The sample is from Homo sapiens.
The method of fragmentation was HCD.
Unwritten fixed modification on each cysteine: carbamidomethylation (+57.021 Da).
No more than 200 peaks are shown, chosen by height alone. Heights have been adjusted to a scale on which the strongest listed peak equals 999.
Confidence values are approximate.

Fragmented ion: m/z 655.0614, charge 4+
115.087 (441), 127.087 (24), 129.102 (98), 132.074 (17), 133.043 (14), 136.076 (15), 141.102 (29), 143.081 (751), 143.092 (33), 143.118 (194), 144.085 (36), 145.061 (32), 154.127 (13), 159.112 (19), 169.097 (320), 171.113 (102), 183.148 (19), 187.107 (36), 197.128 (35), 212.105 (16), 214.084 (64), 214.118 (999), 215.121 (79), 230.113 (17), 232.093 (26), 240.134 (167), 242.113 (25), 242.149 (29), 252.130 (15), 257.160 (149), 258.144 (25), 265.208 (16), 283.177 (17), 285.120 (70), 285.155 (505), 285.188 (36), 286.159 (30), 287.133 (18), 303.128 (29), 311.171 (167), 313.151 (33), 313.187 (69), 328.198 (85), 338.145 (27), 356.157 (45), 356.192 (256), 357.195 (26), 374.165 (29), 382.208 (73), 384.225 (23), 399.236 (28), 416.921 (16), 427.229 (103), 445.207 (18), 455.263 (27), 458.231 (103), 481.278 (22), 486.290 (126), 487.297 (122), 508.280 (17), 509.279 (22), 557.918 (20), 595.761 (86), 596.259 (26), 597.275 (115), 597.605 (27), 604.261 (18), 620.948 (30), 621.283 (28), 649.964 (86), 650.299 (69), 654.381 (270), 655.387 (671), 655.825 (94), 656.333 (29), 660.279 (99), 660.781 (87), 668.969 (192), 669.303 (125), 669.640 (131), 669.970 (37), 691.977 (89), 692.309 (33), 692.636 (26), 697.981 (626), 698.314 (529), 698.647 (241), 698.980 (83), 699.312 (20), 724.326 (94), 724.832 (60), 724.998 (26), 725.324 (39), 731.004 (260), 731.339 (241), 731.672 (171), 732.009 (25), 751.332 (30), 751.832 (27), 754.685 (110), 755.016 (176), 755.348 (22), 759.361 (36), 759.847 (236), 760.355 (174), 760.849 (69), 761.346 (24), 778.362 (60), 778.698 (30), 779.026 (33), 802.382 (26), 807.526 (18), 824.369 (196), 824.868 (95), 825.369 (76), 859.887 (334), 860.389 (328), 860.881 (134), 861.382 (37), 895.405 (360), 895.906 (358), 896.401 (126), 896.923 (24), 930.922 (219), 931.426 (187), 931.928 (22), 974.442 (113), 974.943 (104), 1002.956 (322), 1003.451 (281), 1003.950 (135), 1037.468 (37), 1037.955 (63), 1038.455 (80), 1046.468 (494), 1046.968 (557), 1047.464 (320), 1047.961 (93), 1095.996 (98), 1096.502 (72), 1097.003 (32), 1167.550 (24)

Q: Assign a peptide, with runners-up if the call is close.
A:
1. AAAAAAVSGSAAAEAKECDRPCVNGGR, high

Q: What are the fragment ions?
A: 214.118 b3 | 143.081 b2 | 697.981 y20 3+ | 1046.968 y20 2+ isotope | 698.314 y20 3+ isotope | 285.155 b4 | 1046.468 y20 2+ | 115.087 a2 | 895.405 y16 2+ | 895.906 y16 2+ isotope | 859.887 y15 2+ | 860.389 y15 2+ isotope | 1002.956 y19 2+ | 1047.464 y20 2+ 2nd isotope | 169.097 VS-H2O internal | 1003.451 y19 2+ isotope | 731.004 y21 3+ | 356.192 b5 | 698.647 y20 3+ 2nd isotope | 731.339 y21 3+ isotope | 759.847 y13 2+ | 930.922 y17 2+ | 824.369 y14 2+ | 143.118 AV-CO internal | 668.969 y19 3+ | 931.426 y17 2+ isotope | 755.016 y22 3+ isotope | 760.355 y13 2+ isotope | 731.672 y21 3+ 2nd isotope | 240.134 KE-H2O internal | 257.160 a4 | 1003.950 y19 2+ 2nd isotope | 669.640 y19 3+ 2nd isotope | 896.401 y16 2+ 2nd isotope | 669.303 y19 3+ isotope | 597.275 y16 3+ | 974.442 y18 2+ | 754.685 y22 3+ | 974.943 y18 2+ isotope | 458.231 y8 2+ | 427.229 b6 | 171.113 AV internal | 660.279 y11 2+ | 1095.996 y21 2+ | 824.868 y14 2+ isotope | 724.326 y12 2+ | 1047.961 y20 2+ 3rd isotope | 660.781 y11 2+ isotope | 649.964 y18 3+ | 595.761 y10 2+ | 328.198 a5 | 698.980 y20 3+ 3rd isotope | 1038.455 y20-NH3 2+ isotope | 215.121 b3 isotope | 825.369 y14 2+ 2nd isotope | 1096.502 y21 2+ isotope | 313.187 AAAV internal | 650.299 y18 3+ isotope | 214.084 SGS-H2O internal | 1037.955 y20-NH3 2+ | 778.362 y23 3+ | 724.832 y12 2+ isotope | 669.970 y19 3+ 3rd isotope | 1037.468 y20-H2O 2+ | 187.107 VS internal | 144.085 b2 isotope | 759.361 y7 | 779.026 y23 3+ 2nd isotope | 145.061 SG internal | 1097.003 y21 2+ 2nd isotope | 778.698 y23 3+ isotope | 751.332 y13-NH3 2+ | 286.159 b4 isotope | 620.948 y17 3+ | 242.149 AAV internal | 303.128 SGSA internal | 621.283 y17 3+ isotope | 399.236 a6 | 597.605 y16 3+ isotope | 751.832 y13-NH3 2+ isotope | 357.195 b5 isotope | 232.093 SGS internal | 596.259 y10 2+ isotope | 732.009 y21 3+ 3rd isotope | 258.144 KE internal | 931.928 y17 2+ 2nd isotope | 755.348 y22 3+ 2nd isotope | 159.112 VS-CO internal | 287.133 GSAA internal | 230.113 SAA internal | 133.043 Imm-C(cam)